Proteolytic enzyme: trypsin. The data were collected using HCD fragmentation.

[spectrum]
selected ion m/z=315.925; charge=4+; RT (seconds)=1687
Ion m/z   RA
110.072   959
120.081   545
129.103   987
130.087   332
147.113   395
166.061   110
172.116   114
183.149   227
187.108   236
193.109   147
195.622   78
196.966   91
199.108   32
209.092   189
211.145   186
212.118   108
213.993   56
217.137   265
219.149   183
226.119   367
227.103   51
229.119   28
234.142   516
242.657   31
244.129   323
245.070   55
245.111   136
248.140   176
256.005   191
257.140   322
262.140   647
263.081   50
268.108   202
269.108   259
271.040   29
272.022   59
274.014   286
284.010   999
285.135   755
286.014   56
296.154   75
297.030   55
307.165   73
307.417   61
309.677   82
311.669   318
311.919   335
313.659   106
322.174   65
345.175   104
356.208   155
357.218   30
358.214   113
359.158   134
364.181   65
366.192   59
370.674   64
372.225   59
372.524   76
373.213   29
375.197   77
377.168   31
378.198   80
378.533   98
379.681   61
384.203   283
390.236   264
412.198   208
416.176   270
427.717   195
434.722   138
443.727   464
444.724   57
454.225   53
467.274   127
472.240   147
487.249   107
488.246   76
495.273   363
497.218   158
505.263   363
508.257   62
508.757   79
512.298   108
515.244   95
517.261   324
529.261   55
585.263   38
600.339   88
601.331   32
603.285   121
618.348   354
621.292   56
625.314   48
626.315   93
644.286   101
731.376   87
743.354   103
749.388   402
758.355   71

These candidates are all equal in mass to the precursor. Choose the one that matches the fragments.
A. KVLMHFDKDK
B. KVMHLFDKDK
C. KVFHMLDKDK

Select C (KVFHMLDKDK). In terms of matched b and y ions, the counts are 8 for A, 8 for B and 16 for C.

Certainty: firm, 99%
Labelled peaks: y1-H2O = 129.10; Imm-H = 110.07; int. FH = 285.14; y2 = 262.14; Imm-F = 120.08; y7^2 = 443.73; y6 = 749.39; y1 = 147.11; b4-NH3 = 495.27; y4 = 505.26; y5 = 618.35; precursor-NH3^4 13C = 311.92; y1-NH3 = 130.09; y8^2 = 517.26; y2-H2O = 244.13; int. FH-CO = 257.14; precursor-NH3^4 = 311.67; int. VFH = 384.20; int. FHM = 416.18; y3 = 390.24; int. HM = 269.11; y3-NH3^2 = 187.11; b7-NH3^2 = 427.72; b2-NH3 = 211.15; b4-NH3^2 = 248.14; int. HMLD = 497.22; int. LDKD = 472.24; y7-H2O^2 = 434.72; y2-NH3 = 245.11; int. DKD = 359.16; b3-NH3 = 358.21; b4 = 512.30; y4-H2O = 487.25; b5-NH3^2 = 313.66; y8^3 = 345.18; y9^3 13C = 378.53; int. VFHM = 515.24; b5-NH3 = 626.32; y5-H2O = 600.34; y6-H2O = 731.38; y5^2 = 309.68; y9^3 = 378.20; y8-H2O^2 13C = 508.76; y3^2 = 195.62; y6^2 = 375.20; y7^3 = 296.15; b5^2 = 322.17; y8-H2O^2 = 508.26; y6-H2O^2 = 366.19; y3-H2O = 372.23; int. FHML = 529.26; y3-NH3 = 373.21; int. LD = 229.12